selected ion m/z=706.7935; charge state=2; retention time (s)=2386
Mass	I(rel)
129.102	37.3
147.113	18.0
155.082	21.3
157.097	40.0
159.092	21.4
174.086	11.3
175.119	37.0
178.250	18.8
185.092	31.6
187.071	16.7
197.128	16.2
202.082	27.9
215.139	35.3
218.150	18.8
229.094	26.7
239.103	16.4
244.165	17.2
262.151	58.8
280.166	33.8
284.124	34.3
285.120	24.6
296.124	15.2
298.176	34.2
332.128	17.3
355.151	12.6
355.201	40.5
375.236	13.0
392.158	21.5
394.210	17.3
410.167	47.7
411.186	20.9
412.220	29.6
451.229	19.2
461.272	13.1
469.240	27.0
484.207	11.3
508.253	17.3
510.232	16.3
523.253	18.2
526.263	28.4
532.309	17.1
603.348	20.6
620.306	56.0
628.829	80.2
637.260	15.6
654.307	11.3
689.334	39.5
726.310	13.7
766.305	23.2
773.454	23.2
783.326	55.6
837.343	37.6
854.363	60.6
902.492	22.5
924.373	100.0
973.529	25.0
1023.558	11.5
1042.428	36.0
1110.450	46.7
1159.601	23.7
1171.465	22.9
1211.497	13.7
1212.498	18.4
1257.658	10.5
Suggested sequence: NSTWSAEEMDSR
ID confidence: 0.99
Molecular formula: C56H85N17O24S
Bond coverage: 8 of 11
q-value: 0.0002
Protein match: Pyruvate:ferredoxin oxidoreductase (Moth_0064, Q2RMD6)
Residues whose order the peaks leave open: N1-S2, E8-D10
Fragment annotation: 159.092 = immonium W | 174.086 = a2 | 175.119 = y1 | 202.082 = b2 | 262.151 = y2 | 285.120 = b3-H2O | 410.167 = y7-H2O 2+ | 637.260 = y5 | 766.305 = y6 | 837.343 = y7 | 924.373 = y8 | 1110.450 = y9 | 1211.497 = y10 | 1212.498 = y10 iso1

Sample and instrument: Sample organism: Moorella thermoacetica ATCC 39073. The sample: strain: ATCC 39073. Protease: trypsin. Instrument = Orbitrap Fusion Lumos; fragmentation = HCD.